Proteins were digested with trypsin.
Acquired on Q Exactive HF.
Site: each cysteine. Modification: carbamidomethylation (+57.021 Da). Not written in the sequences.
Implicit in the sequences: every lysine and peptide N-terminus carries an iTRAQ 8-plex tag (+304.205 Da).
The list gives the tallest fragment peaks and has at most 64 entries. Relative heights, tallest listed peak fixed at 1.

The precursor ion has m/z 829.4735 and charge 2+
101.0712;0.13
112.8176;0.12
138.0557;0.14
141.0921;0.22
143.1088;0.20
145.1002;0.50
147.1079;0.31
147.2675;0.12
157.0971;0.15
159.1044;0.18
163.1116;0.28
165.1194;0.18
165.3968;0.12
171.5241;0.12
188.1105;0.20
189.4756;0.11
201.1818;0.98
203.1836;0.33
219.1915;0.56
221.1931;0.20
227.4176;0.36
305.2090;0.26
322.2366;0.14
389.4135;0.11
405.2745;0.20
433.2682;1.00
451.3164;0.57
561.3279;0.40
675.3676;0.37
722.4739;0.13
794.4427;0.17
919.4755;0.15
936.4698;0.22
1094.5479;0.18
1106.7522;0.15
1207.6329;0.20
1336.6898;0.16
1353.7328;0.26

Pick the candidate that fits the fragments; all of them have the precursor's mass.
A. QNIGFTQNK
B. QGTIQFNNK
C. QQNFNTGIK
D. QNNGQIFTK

C; QQNFNTGIK. b and y ions matched to peaks: 3 for A, 3 for B, 8 for C and 3 for D.

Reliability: 0.98
Ion assignments:
y1 451.3164
y4 722.4739
b1 433.2682
b2 561.3279
b3 675.3676
b5 936.4698
b7 1094.5479
b8 1207.6329
a1 405.2745
Q immonium 101.0712
tag ion 305.2090